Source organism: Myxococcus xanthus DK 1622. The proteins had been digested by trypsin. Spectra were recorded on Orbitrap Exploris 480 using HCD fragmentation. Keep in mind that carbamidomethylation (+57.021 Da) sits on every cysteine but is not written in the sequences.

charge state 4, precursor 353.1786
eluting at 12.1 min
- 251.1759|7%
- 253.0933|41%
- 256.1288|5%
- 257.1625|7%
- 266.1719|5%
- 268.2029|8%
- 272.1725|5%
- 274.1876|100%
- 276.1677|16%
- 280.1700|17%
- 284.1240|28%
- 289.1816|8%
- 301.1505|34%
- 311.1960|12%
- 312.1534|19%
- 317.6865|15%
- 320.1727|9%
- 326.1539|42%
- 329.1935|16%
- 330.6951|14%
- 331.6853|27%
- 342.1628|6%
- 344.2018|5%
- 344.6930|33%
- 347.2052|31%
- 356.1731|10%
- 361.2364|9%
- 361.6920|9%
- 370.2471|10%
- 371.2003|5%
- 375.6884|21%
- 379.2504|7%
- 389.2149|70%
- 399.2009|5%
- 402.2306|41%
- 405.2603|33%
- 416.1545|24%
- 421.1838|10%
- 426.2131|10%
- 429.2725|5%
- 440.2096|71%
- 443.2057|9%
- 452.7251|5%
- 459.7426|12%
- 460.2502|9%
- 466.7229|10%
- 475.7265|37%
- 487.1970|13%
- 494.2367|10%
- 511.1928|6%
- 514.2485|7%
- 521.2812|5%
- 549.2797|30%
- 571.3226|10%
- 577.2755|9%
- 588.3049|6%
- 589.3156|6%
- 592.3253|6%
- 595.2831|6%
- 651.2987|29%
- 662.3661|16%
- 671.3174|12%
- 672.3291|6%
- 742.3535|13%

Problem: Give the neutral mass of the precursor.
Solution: The value is 1408.685 Da, the product of (m/z − 1.00728) and 4.

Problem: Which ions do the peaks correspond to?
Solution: 274.1876: y2; 389.2149: y3; 460.2502: y4; 356.1731: b3; 651.2987: b6; 326.1539: b6++; 375.6884: b7++; 440.2096: b8++; 475.7265: b9++; 257.1625: y2-NH3; 371.2003: y3-H2O; 466.7229: b9-H2O++; 443.2057: internal HFTG

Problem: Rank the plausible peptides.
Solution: AHFTGHVEAADVR (confidence 99%)